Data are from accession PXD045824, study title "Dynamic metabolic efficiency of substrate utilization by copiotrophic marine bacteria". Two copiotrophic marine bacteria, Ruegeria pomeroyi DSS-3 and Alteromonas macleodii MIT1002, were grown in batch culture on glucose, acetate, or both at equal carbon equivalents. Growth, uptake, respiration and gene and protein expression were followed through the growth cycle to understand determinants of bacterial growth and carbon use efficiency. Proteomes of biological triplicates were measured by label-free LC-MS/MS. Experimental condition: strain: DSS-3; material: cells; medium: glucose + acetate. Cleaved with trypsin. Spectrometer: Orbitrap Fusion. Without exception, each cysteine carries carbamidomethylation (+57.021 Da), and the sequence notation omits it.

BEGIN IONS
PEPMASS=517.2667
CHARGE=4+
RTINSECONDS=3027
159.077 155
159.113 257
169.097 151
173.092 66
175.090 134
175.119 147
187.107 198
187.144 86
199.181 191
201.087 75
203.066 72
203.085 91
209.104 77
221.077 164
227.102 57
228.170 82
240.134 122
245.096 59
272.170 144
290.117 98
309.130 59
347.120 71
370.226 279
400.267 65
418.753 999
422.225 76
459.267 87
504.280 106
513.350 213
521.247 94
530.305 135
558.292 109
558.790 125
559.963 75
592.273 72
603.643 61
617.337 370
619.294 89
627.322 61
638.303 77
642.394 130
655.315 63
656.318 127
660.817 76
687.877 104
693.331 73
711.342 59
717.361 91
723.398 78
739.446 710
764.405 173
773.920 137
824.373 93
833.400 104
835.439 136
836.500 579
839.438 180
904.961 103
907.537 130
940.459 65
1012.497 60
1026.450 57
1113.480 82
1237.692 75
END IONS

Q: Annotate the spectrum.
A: y1 = 175.119, y2 = 272.170, y3 = 400.267, y4 = 513.350, y5 = 642.394, y6 = 739.446, y6++ = 370.226, y7 = 836.500, y7++ = 418.753, y8 = 907.537, y11 = 1237.692, y12++ = 687.877, y13++ = 723.398, y14++ = 773.920, y15++ = 839.438, y15+++ = 559.963, y16++ = 904.961, y16+++ = 603.643, y17+++ = 627.322, b2 = 187.107, b2-H2O = 169.097, b3-H2O = 240.134, a2 = 159.113, internal SA = 159.077, internal TA = 173.092, internal AM-CO = 175.090, internal SD = 203.066, internal AM = 203.085, internal AH = 209.104, internal PE = 227.102, internal SAM = 290.117

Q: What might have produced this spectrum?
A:
* VSAMMTAHSDKAPPELKPR 0.99